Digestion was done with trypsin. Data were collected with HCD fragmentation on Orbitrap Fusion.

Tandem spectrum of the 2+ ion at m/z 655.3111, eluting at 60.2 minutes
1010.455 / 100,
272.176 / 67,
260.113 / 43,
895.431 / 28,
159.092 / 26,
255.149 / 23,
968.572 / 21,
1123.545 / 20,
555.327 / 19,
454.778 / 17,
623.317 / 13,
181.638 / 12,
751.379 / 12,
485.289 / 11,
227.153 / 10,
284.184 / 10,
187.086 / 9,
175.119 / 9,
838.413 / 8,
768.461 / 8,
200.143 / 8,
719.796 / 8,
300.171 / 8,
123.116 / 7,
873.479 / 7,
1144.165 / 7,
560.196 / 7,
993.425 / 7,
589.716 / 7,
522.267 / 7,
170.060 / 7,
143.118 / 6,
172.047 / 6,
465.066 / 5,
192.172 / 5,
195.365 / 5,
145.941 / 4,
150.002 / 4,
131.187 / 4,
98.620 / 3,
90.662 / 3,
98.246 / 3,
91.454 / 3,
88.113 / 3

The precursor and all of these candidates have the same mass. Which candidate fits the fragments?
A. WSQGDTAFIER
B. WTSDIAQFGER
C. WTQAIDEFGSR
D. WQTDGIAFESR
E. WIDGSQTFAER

Candidate E. Count of matched b and y ions: 2 for A, 2 for B, 2 for C, 2 for D and 9 for E.

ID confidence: very high
Peak identities: 159.09 -> immonium W; 175.12 -> y1; 272.18 -> a2; 300.17 -> b2; 522.27 -> y4; 623.32 -> y5; 751.38 -> y6; 838.41 -> y7; 895.43 -> y8; 993.43 -> y9-17; 1010.46 -> y9; 1123.55 -> y10